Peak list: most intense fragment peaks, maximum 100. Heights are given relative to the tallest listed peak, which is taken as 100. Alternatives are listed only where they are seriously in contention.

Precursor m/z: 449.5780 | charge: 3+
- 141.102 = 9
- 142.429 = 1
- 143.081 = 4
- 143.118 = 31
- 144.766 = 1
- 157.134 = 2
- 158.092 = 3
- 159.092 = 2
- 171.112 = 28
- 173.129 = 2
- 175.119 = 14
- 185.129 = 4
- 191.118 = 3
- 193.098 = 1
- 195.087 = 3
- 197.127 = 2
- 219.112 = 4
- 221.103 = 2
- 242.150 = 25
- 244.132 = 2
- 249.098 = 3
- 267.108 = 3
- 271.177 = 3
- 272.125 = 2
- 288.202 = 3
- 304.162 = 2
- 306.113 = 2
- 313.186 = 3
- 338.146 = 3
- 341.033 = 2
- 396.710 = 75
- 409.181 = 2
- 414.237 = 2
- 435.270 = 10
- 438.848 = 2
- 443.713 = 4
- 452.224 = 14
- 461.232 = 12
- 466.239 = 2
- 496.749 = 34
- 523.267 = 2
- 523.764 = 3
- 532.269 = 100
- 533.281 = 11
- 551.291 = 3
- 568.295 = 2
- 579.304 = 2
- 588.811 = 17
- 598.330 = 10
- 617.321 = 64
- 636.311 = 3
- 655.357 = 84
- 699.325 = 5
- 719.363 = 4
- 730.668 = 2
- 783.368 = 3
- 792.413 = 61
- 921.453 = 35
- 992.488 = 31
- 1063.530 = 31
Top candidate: LGIAAEHGYFLR
Estimated confidence: 0.35
Alternative assignments: LGIAAEHGYFIR 0.30; LGLAAEHGYFIR 0.30
Annotation (first sequence): 175.119: y1; 288.202: y2; 435.270: y3; 598.330: y4; 655.357: y5; 792.413: y6; 396.710: y6^2+; 921.453: y7; 461.232: y7^2+; 992.488: y8; 496.749: y8^2+; 1063.530: y9; 532.269: y9^2+; 588.811: y10^2+; 617.321: y11^2+; 171.112: b2; 158.092: y1-17; 271.177: y2-17; 452.224: y7-18^2+; 523.267: y9-18^2+; 143.118: a2; 143.081: internal AA; 157.134: internal IA-28; 185.129: internal IA; 195.087: internal HG; 242.150: internal GIA; 249.098: internal EH-18; 267.108: internal EH; 272.125: internal AAE; 313.186: internal GIAA; 338.146: internal AEH; 409.181: internal AAEH

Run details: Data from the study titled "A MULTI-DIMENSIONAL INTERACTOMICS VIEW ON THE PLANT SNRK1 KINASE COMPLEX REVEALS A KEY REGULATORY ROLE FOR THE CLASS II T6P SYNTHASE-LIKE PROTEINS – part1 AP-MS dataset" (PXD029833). The specimen is from Arabidopsis thaliana. Enzyme: trypsin.